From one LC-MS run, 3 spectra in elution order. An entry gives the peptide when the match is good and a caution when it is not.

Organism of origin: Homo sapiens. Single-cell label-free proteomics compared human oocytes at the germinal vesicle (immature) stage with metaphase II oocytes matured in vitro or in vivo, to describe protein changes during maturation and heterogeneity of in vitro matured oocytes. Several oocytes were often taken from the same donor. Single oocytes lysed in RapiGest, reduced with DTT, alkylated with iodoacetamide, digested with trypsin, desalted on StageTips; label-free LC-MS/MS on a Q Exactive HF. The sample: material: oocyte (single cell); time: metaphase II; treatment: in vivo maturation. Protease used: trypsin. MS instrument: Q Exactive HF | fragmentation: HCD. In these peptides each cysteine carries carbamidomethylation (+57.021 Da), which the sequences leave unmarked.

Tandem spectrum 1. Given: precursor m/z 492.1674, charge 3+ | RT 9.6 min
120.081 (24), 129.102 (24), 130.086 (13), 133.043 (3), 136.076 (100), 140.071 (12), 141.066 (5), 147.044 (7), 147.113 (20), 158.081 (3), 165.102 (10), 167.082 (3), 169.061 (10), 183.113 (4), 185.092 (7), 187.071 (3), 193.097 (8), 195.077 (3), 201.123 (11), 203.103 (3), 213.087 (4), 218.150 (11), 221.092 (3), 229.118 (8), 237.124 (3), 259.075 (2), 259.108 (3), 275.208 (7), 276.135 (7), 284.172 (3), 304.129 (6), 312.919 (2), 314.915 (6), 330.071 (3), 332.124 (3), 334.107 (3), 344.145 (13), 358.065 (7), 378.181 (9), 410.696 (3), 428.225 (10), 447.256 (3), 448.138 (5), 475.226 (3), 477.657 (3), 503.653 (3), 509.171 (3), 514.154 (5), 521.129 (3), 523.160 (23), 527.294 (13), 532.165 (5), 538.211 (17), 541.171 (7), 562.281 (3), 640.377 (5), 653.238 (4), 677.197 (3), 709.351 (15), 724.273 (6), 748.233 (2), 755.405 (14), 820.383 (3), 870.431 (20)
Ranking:
1) ETYGEM(ox)ADCCAK and an aluminium ion in place of three protons (+23.958 Da), position not fixed by the fragments | 0.90
What each peak is: 129.102 (y(1)-H2O+) | 130.086 (y(1)-NH3+) | 133.043 (C(cam) immonium) | 136.076 (Y immonium) | 147.113 (y(1)+) | 201.123 (y(2)-NH3+) | 203.103 (a(2)+) | 213.087 (b(2)-H2O+) | 218.150 (y(2)+) | 334.107 (int GEM(ox)) | 358.065 (int M(ox)AD(al)) | 378.181 (y(3)+) | 448.138 (y(7)++) | 503.653 (y(8)-H2O++) | 509.171 (y(9)-CH4SO++) | 532.165 (y(9)-H2O++) | 538.211 (y(4)+) | 541.171 (y(9)++) | 677.197 (y(5)+) | 748.233 (y(6)+)

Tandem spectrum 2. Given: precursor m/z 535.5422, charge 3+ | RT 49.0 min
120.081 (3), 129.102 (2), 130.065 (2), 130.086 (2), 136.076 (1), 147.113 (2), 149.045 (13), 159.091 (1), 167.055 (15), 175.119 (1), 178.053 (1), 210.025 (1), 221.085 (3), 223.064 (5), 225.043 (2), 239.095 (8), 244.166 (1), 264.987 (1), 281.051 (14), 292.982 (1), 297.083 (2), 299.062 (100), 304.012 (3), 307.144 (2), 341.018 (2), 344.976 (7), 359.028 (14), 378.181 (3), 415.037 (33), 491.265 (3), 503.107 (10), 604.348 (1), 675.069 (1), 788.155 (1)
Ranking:
1) ACCDDIAAALIACK and an iron(III) ion in place of three protons (+52.911 Da), position not fixed by the fragments | 0.40
What each peak is: 129.102 (y(1)-H2O+) | 130.086 (y(1)-NH3+) | 147.113 (y(1)+) | 307.144 (y(2)+) | 378.181 (y(3)+) | 491.265 (y(4)+) | 604.348 (y(5)+) | 675.069 (b(5)+) | 788.155 (b(6)+)

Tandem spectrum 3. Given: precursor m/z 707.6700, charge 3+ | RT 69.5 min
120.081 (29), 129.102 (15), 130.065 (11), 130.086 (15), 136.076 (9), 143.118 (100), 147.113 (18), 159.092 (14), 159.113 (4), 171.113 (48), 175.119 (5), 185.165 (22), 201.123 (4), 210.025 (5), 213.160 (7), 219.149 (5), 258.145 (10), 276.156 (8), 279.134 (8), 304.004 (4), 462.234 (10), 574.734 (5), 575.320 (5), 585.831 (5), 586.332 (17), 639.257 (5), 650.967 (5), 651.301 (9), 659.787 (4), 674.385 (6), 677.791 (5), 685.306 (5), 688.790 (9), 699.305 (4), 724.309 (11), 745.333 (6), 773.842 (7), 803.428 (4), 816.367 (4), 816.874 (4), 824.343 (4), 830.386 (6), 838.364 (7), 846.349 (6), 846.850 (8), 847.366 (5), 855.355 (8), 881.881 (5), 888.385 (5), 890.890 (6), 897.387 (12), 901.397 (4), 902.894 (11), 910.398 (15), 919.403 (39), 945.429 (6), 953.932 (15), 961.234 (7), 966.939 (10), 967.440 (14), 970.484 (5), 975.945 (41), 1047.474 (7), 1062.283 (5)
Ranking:
1) AVIGSTYMLTQDEVLWEK with a calcium ion in place of two protons (+37.947 Da) (unlocalised) | 0.90
What each peak is: 129.102 (y(1)-H2O+) | 130.086 (y(1)-NH3+) | 136.076 (Y immonium) | 143.118 (a(2)+) | 147.113 (y(1)+) | 159.092 (W immonium) | 171.113 (b(2)+) | 185.165 (int VI-CO) | 213.160 (int VI) | 258.145 (y(2)-H2O+) | 276.156 (y(2)+) | 462.234 (y(3)+) | 575.320 (y(4)+) | 650.967 (y(16)+++) | 651.301 (y(16)+++ iso1) | 674.385 (y(5)+) | 803.428 (y(6)+) | 838.364 (y(13)-H2O++) | 881.881 (y(14)-H2O++) | 890.890 (y(14)++) | 910.398 (y(15)-H2O++) | 919.403 (y(15)++) | 966.939 (y(16)-H2O++) | 967.440 (y(16)-NH3++) | 975.945 (y(16)++)